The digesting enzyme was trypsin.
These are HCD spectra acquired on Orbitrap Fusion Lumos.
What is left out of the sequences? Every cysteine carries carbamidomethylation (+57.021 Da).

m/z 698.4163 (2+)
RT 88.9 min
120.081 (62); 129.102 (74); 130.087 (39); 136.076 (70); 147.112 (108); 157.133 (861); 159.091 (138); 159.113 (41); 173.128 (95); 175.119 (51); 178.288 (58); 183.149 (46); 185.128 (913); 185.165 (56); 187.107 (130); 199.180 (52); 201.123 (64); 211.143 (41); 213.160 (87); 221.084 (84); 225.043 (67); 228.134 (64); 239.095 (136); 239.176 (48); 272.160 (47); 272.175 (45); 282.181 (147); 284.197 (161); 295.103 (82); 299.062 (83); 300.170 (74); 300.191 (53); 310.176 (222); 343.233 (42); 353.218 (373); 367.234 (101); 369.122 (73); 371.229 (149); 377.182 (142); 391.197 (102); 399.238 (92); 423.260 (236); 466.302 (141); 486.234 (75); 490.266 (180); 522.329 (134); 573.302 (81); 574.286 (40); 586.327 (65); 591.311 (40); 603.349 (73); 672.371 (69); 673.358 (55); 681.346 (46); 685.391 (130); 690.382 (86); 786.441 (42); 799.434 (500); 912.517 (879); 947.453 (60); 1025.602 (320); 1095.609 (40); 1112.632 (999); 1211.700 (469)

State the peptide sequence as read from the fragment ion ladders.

The precursor appears at m/z 698.4163 with charge 2+; its neutral mass is 1394.818 Da.

The y series is read from the C-terminus and starts from water plus a proton (19.018):
y1 147.112: +128.094 = K
y2 310.176: +163.064 = Y
y3 423.260: +113.084 = L/I
y4 522.329: +99.069 = V
y5 685.391: +163.062 = Y
y6 799.434: +114.043 = N
y7 912.517: +113.083 = L/I
y8 1025.602: +113.085 = L/I
y9 1112.632: +87.030 = S
y10 1211.700: +99.068 = V
The whole peptide (MH+) lies 184.13 above the last y ion, matching a mass that would fit A + L/I

b ions in order from the N-terminus, measured from a proton (1.007):
b2 185.128: +184.121 = a mass that would fit A + L/I
b3 284.197: +99.069 = V
b4 371.229: +87.032 = S

Partial sequence: {184.121}VSLLNYVLYK. Leu and Ile weigh the same, so both are written L.

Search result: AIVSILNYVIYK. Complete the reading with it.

AI weighs 184.121, for the gap of 184.121.
The peptide's calculated mass is 1394.817 Da.

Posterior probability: 99%
Assignments: 129.102 -> y(1)-H2O, 130.087 -> y(1)-NH3, 136.076 -> imm. Y, 147.112 -> y(1), 157.133 -> a(2), 159.113 -> internal-VS-CO, 173.128 -> internal-SI-CO, 185.128 -> b(2), 185.165 -> internal-IV-CO, 187.107 -> internal-VS, 201.123 -> internal-SI, 213.160 -> internal-IV, 228.134 -> internal-LN, 282.181 -> internal-IVS-H2O, 284.197 -> b(3), 300.191 -> internal-IVS, 310.176 -> y(2), 343.233 -> a(4), 353.218 -> b(4)-H2O, 371.229 -> b(4), 377.182 -> internal-NYV, 391.197 -> internal-LNY, 423.260 -> y(3), 466.302 -> b(5)-H2O, 490.266 -> internal-LNYV, 522.329 -> y(4), 685.391 -> y(5), 799.434 -> y(6), 912.517 -> y(7), 1025.602 -> y(8), 1095.609 -> y(9)-NH3, 1112.632 -> y(9), 1211.700 -> y(10)